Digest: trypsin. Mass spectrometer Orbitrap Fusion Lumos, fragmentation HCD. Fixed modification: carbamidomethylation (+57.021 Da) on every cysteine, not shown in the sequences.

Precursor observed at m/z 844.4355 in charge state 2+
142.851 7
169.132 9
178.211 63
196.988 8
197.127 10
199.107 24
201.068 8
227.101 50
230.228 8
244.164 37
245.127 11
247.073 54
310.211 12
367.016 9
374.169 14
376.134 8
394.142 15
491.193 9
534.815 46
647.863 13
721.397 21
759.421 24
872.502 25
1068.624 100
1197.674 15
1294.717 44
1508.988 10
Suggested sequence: MDFPEPVISLSVEPK
Probability correct: 0.99
Molecular formula: C77H122N16O24S
Calculated monoisotopic mass: 1686.8539 Da
Precursor error: +1.5 ppm
Cleavages seen: 7 of 14
Measured neutral mass: 1686.856 Da
Residues the ladder does not order: M1-D2, P6-V7, S9-E13, P14-K15
Labelled peaks:
142.851 7 ?
169.132 9 internal PV-CO
178.211 63 ?
196.988 8 ?
197.127 10 internal PV
199.107 24 internal PE-CO
201.068 8 ?
227.101 50 internal PE
230.228 8 ?
244.164 37 y2
245.127 11 internal FP
247.073 54 b2
310.211 12 internal PVI
367.016 9 ?
374.169 14 internal FPE
376.134 8 b3-H2O
394.142 15 b3
491.193 9 b4
534.815 46 y10++
647.863 13 y12++
721.397 21 y13++
759.421 24 y7
872.502 25 y8
1068.624 100 y10
1197.674 15 y11
1294.717 44 y12
1508.988 10 ?